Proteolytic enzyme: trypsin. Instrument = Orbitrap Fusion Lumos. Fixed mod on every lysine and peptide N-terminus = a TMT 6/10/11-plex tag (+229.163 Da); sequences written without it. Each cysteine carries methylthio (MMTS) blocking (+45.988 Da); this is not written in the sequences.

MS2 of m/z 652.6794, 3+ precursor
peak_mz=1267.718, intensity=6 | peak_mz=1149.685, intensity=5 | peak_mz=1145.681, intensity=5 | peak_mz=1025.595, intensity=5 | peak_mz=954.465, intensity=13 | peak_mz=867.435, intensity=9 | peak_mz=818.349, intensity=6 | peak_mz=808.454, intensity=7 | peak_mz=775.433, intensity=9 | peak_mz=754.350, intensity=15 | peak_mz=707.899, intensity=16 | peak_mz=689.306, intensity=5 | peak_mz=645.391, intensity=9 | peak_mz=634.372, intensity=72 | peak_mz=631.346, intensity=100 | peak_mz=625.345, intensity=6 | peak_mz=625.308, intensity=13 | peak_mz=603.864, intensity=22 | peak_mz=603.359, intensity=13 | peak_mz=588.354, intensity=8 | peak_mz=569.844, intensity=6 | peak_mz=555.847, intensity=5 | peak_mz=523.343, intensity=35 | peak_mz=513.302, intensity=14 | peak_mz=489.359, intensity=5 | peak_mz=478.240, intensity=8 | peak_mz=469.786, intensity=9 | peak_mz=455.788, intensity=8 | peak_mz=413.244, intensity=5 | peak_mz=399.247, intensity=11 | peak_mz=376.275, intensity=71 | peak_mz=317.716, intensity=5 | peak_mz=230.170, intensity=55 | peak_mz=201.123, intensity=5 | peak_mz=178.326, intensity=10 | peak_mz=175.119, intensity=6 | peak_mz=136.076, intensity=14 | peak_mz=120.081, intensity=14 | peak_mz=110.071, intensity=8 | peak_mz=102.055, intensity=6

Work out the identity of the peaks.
{"y1": 175.119, "y5": 689.306, "y6": 818.349, "b4(2+)": 413.244, "b5(2+)": 469.786, "b6": 1025.595, "b6(2+)": 513.302, "b7(2+)": 569.844, "b8": 1267.718, "b9(2+)": 707.899, "y4-CH4SO": 478.240, "y5-CH4SO": 625.308, "y6-CH4SO": 754.350, "y7-CH4SO": 867.435, "y8-CH4SO": 954.465, "b3-NH3": 645.391, "b4-NH3": 808.454, "parent-CH4SO(3+)": 631.346, "imm(E)": 102.055, "imm(F)": 120.081, "imm(Y)": 136.076, "cleaved tag": 230.170}

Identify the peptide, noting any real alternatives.
1) RIYYLSLEFYM(ox)GR - 99%

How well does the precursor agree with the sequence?
The calculated value is m/z 652.6799, and the resulting error is -0.7 ppm.

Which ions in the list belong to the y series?
y1, y5 and y6.

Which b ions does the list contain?
b4, b5, b6, b7, b8 and b9.

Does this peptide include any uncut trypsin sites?
1, namely after R1.